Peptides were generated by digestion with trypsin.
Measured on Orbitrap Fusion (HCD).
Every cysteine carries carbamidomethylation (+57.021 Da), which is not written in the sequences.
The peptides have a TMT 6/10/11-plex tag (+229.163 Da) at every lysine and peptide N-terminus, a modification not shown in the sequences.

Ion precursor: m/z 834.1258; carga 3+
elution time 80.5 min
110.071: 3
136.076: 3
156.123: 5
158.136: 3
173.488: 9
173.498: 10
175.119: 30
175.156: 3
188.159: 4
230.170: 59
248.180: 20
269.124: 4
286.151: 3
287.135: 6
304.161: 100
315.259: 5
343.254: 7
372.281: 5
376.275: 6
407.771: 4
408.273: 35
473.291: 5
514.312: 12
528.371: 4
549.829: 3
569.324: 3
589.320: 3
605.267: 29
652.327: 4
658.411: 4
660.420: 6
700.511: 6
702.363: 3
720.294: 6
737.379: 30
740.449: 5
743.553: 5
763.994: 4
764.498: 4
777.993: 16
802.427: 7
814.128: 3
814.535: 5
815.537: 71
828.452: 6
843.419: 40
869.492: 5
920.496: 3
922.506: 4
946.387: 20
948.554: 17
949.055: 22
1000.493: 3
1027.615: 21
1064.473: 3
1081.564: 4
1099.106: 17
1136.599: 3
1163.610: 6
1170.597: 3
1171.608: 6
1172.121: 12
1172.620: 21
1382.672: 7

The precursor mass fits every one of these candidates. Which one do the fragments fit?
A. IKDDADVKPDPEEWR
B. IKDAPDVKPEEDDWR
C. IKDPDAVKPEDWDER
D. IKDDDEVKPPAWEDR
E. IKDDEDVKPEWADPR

Best fit: C
b and y ions matched in the spectrum: 7 for A, 12 for B, 18 for C, 9 for D and 7 for E.

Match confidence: secure
Ions assigned: 175.119 [y1], 304.161 [y2], 605.267 [y4], 720.294 [y5], 946.387 [y7], 652.327 [y8^2], 737.379 [y10^2], 843.419 [y12^2], 343.254 [b1], 700.511 [b2], 815.537 [b3], 408.273 [b3^2], 1027.615 [b5], 514.312 [b5^2], 549.829 [b6^2], 777.993 [b8^2], 948.554 [b11^2], 1099.106 [b13^2], 286.151 [y2-H2O], 287.135 [y2-NH3], 315.259 [a1], 828.452 [parent-NH3^3], 473.291 [internal-KD], 528.371 [internal-AVK], 740.449 [internal-PDAVK], 230.170 [cleaved tag], 949.055 [b11^2+i]